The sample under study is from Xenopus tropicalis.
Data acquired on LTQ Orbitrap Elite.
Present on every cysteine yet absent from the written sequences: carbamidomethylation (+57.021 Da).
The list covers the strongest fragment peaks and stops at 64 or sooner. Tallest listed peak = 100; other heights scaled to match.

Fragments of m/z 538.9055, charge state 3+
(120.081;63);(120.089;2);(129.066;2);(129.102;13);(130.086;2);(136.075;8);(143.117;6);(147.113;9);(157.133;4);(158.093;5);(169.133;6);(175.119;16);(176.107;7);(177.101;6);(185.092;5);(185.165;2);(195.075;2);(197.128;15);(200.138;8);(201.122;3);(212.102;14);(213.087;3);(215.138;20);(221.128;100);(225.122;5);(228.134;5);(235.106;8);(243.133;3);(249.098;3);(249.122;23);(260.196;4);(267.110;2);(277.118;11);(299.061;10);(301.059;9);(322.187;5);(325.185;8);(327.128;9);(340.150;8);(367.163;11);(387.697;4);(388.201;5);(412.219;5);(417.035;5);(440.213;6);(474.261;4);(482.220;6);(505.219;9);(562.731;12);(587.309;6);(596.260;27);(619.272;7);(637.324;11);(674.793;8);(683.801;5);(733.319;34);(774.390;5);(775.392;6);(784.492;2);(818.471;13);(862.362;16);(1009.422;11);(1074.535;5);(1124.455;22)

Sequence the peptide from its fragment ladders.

The precursor's neutral mass is 1613.695 Da, given m/z 538.9055 and charge 3+.

Take water plus a proton (19.018) as the start and read the y series from the C-terminus:
y1 175.119: +156.101 = R
y2 322.187: +147.068 = F
y3 482.220: +160.033 = C(+57.02)
y4 596.260: +114.040 = N
y5 733.319: +137.059 = H
y6 862.362: +129.043 = E
y7 1009.422: +147.060 = F
y8 1124.455: +115.033 = D
Intact peptide (MH+) less the final y ion: 490.25 = unidentified residues

These singly charged ions give only part of the sequence: (490.25 Da)DFEHNCFR.

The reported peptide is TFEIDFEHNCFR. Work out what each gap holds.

Gap 490.25 -> TFEI (490.243)
Total: 1613.693 Da calculated, 1613.695 Da from the precursor.

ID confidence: confident
Peaks accounted for: imm F = 120.081; y1-17 = 158.093; y1 = 175.119; int(EI-28) = 215.138; a2 = 221.128; int(EI-18) = 225.122; int(EI) = 243.133; int(EH-18) = 249.098; b2 = 249.122; int(EH) = 267.110; int(FE) = 277.118; y2 = 322.187; y5(2+) = 367.163; y3 = 482.220; y7(2+) = 505.219; y8(2+) = 562.731; y4 = 596.260; y9(2+) = 619.272; y10-18(2+) = 674.793; y10(2+) = 683.801; y5 = 733.319; y6 = 862.362; y7 = 1009.422; y8 = 1124.455